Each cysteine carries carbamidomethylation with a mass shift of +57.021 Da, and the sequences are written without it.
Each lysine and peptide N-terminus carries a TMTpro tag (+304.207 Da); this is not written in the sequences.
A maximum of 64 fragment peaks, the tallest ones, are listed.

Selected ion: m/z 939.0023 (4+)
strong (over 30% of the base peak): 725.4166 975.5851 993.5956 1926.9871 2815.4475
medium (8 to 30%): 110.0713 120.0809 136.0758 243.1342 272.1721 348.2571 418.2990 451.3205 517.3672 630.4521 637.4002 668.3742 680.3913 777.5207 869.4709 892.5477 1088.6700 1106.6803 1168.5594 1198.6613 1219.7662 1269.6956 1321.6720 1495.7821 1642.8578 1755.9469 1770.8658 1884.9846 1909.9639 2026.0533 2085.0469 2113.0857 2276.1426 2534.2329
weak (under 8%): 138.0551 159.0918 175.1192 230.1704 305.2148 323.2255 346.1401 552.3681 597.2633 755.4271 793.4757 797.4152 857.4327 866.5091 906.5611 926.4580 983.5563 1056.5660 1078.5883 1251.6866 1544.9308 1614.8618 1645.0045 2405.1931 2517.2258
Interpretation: IVLFDTLLEEYSVPNKDNQEEPGLEPR (0.99)
Share of listed intensity explained: 53% | Backbone bonds with an ion: 19 of 26 | Taxon: Rattus norvegicus | Measured neutral mass: 3751.980 Da | Order not shown by the fragments: P14-D17, N18-Q19, P22-E25
Explained peaks:
175.1192: y1 +R
272.1721: y2 +P
668.3742: y6
797.4152: y7 +E
926.4580: y8 +E
1168.5594: y10 +NQ
1926.9871: y14
2026.0533: y15 +V
2113.0857: y16 +S
2276.1426: y17 +Y
2405.1931: y18 +E
2534.2329: y19 +E
418.2990: b1 +I
517.3672: b2 +V
630.4521: b3 +L
777.5207: b4 +F
892.5477: b5 +D
993.5956: b6 +T
1106.6803: b7 +L
1219.7662: b8 +L
1909.9639: y14-NH3
2517.2258: y19-NH3
975.5851: b6-H2O
1088.6700: b7-H2O
243.1342: LE internal
120.0809: immonium F
136.0758: immonium Y
305.2148: whole tag

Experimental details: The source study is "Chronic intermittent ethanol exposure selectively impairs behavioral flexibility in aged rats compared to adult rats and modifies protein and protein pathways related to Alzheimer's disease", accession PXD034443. Sample species: Rattus norvegicus. enzyme=trypsin. Data were collected on Q Exactive HF.